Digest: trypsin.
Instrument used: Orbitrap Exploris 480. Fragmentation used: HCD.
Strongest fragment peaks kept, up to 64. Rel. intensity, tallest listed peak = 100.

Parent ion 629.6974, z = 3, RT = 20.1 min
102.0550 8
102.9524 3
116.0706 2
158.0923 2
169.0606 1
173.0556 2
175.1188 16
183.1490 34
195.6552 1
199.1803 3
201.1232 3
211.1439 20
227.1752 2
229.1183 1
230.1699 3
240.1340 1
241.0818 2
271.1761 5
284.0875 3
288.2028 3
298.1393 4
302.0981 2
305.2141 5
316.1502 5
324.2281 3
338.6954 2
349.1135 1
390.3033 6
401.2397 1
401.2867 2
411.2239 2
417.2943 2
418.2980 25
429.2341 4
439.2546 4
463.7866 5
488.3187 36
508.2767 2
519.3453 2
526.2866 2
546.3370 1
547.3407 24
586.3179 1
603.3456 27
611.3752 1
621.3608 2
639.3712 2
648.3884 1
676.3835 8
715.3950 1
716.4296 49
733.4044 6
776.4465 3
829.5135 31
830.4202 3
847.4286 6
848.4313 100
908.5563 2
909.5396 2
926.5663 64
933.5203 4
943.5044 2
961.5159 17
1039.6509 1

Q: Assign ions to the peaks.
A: imm. E at 102.06; y1-NH3 at 158.09; internal GD at 173.06; y1 at 175.12; internal LP-CO at 183.15; internal LI-CO at 199.18; internal SL at 201.12; internal LP at 211.14; internal LI at 227.18; internal DL at 229.12; y2-NH3 at 271.18; internal EGD-H2O at 284.09; y2 at 288.20; internal IDS-H2O at 298.14; internal EGD at 302.10; intact tag at 305.21; internal IDS at 316.15; internal LPL at 324.23; a1 at 390.30; y3 at 401.29; b1 at 418.30; internal LIDS at 429.23; internal DLPL at 439.25; y8²⁺ at 463.79; y4 at 488.32; a2 at 519.35; internal PLIDS at 526.29; b2 at 547.34; y5-NH3 at 586.32; y5 at 603.35; internal PLIDSL at 639.37; a3 at 648.39; b3 at 676.38; b4-H2O at 715.40; y6 at 716.43; b4 at 733.40; y7 at 829.51; b5-H2O at 830.42; b5 at 848.43; y8-H2O at 908.56; y8-NH3 at 909.54; y8 at 926.57; a6 at 933.52; b6-H2O at 943.50; b6 at 961.52; y9 at 1039.65

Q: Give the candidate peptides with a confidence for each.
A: (+304.21)-IEEGDLPLIDSLIR
Confidence: 99%

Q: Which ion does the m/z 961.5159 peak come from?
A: The annotation at m/z 961.5159 is b6, which stands for the first 6 residues (IEEGDL), charge 1+.

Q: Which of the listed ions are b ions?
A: b1, b2, b3, b4, b5 and b6.

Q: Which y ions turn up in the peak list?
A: y1, y2, y3, y4, y5, y6, y7, y8 and y9.

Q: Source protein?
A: Protein SAAL1 (Saal1, Q9D2C2), residues 345 to 358.